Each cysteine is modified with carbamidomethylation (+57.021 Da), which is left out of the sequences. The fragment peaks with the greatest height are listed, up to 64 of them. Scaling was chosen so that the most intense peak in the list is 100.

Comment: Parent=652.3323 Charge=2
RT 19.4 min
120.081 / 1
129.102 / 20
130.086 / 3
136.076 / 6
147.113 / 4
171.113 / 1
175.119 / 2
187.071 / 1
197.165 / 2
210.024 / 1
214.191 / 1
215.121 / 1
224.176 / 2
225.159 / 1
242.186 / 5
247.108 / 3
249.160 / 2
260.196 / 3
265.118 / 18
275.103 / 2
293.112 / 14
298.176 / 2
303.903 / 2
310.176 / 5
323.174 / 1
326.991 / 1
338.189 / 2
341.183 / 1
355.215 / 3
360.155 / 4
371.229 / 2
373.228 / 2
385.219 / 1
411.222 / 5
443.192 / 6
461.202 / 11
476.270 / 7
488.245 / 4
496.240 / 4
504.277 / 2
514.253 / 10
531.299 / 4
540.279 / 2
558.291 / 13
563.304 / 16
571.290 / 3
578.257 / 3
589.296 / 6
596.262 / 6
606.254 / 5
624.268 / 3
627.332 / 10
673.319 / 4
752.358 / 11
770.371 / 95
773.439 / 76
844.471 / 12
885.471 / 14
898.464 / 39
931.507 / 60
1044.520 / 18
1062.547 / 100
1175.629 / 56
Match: EYIKPDFTYK
Posterior probability: 0.99
Mods: none; Precursor error: +0.3 ppm; Share of listed intensity explained: 36%; Protein: RmlD-like substrate binding domain-containing protein (PPAR00522_LOCUS10480, A0A7S0YFU6); Precursor neutral mass: 1302.650 Da; Stretches of unproven order: E1-Y2
Annotation: 147.113 y1; 310.176 y2; 411.222 y3; 558.291 y4; 673.319 y5; 770.371 y6; 898.464 y7; 293.112 b2; 129.102 y1-H2O; 130.086 y1-NH3; 540.279 y4-H2O; 752.358 y6-H2O; 275.103 b2-H2O; 265.118 a2; 341.183 KPD internal; 360.155 PDF internal; 461.202 PDFT internal; 624.268 PDFTY internal; 120.081 imm(F); 136.076 imm(Y)

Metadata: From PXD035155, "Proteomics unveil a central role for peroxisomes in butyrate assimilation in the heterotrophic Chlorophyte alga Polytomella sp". The sample under study is from Polytomella sp. SAG 198.80. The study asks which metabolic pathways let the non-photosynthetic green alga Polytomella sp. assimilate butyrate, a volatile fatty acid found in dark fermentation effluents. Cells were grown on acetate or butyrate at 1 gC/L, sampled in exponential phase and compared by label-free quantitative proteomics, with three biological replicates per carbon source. Sample conditions: strain: SAG 198.80; material: cells; medium: HAP medium with acetate (1 gC/L); time: exponential growth phase. Protein cleavage by trypsin. Recorded on Q Exactive HF.